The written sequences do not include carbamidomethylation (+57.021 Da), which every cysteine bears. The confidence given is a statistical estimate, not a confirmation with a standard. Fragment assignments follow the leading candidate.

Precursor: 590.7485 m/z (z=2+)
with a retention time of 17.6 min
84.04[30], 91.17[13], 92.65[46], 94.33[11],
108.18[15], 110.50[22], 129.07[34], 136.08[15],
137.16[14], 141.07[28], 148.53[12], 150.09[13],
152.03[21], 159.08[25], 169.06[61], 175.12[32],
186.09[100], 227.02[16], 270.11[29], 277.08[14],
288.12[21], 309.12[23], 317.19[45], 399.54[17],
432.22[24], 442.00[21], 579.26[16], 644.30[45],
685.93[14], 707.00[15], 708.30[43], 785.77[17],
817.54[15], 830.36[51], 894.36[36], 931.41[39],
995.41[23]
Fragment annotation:
175.12	y1
317.19	y3
432.22	y4
579.26	y5
708.30	y6
894.36	y8
995.41	y9
186.09	b2
644.30	y6-CH4SO
830.36	y8-CH4SO
931.41	y9-CH4SO
169.06	b2-NH3
270.11	b3-NH3
141.07	internal-TG-H2O
159.08	internal-TG
277.08	internal-EM(ox)
288.12	internal-TGE
84.04	Imm-E-H2O
Sequence: GQTGEEM(ox)DAAR
Confidence: 0.99
Modifications: oxidation on M7
Elemental formula: C44H73N15O21S
Monoisotopic mass: 1179.4826 Da
Explained intensity: 65%
Cleavages seen: 7 of 10
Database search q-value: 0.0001
Organism: Sparus aurata
Observed mass: 1179.482 Da

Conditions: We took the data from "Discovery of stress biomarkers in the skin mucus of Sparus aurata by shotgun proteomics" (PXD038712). The analysed material came from Sparus aurata. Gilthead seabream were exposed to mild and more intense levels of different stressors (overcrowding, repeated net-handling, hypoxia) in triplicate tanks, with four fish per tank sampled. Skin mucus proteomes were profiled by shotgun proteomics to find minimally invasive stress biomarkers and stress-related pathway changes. Sample details: material: skin mucus; treatment: hypoxia. The proteins underwent trypsin digestion. MS/MS acquired on Q Exactive.